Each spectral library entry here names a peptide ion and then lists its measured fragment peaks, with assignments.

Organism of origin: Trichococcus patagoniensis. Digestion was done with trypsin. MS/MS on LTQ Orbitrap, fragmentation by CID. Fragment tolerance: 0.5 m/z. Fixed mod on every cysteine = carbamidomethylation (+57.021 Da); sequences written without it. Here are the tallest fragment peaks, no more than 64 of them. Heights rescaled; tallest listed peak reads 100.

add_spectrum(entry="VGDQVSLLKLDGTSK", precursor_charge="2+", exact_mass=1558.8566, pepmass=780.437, mass=[283.25,382.69,392.13,399.83,454.12,471.05,482.19,499.19,507.32,568.23,582.12,602.29,620.14,621.15,635.76,636.38,637.01,644.76,645.42,681.28,695.09,698.58,702.36,703.14,706.98,713.28,714.64,716.20,730.71,731.48,748.20,748.91,753.46,755.97,762.59,770.76,771.43,772.30,794.38,795.36,812.19,828.10,835.22,850.85,855.57,861.45,862.46,955.97,974.63,975.40,1035.44,1043.75,1053.37,1060.99,1061.60,1062.60,1160.33,1161.56,1167.80,1168.48,1169.60,1326.74,1413.46,1443.83], intensity=[4,4,23,10,6,5,8,9,11,5,5,4,19,8,16,19,8,32,7,6,5,4,11,6,6,6,5,6,18,8,31,15,4,5,27,12,39,5,9,5,17,10,14,4,5,30,9,6,17,5,6,6,14,7,100,11,15,5,5,48,11,10,4,4], annotation=["","","y4+","b4+","","a5+","b5-NH3+","b5+","y5+","b6-H2O+","","y6-H2O+","y6+","y6+ 13C","y12-H2O++","","","y12++","","b7-H2O+","","","y13++","","","","","","y14++","","y7+","","","","","","precursor-H2O++","","b8-H2O+","","b8+","","","","","y8+","y8+ 13C","","y9+","","b10-H2O+","","b10+","","y10+","y10+ 13C","y11+","","","b11+","b11+ 13C","b13+","b14+",""])
Estimated confidence: very strong

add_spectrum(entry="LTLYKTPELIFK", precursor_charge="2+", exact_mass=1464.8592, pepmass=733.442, mass=[248.91,262.24,265.28,292.20,294.16,310.19,462.42,463.18,488.33,490.87,520.36,532.60,538.19,542.97,555.43,560.98,570.09,584.16,601.25,611.83,619.14,626.16,627.03,651.23,655.13,658.20,677.47,681.88,694.00,695.67,702.32,703.02,713.51,714.49,715.48,720.18,724.41,746.29,747.81,829.55,833.29,847.14,848.45,910.92,912.77,923.21,930.68,945.86,946.52,958.08,975.49,992.36,1031.63,1064.05,1120.70,1138.16,1139.23,1154.34,1155.68,1172.32,1173.37,1301.26,1319.48,1337.90], intensity=[5,5,6,7,8,4,8,7,5,24,11,5,5,8,5,6,5,4,5,5,6,35,11,5,6,5,8,12,5,5,6,4,4,10,14,9,100,38,6,8,5,81,5,8,5,6,5,6,10,5,48,4,4,12,7,30,10,18,4,27,9,10,12,11], annotation=["","","","","y2+","","","","","b4+","y4+","","","","","","","","b5-H2O+","","b5+","y10++","","","","","","","","","b6-H2O+","","","","","b6+","precursor-H2O++","y6+","","","","y7+","","","","","","","b8+","","y8+","","","","","y9+","y9+ 13C","b10-H2O+","","b10+","b10+ 13C","","b11+",""])
Estimated confidence: very strong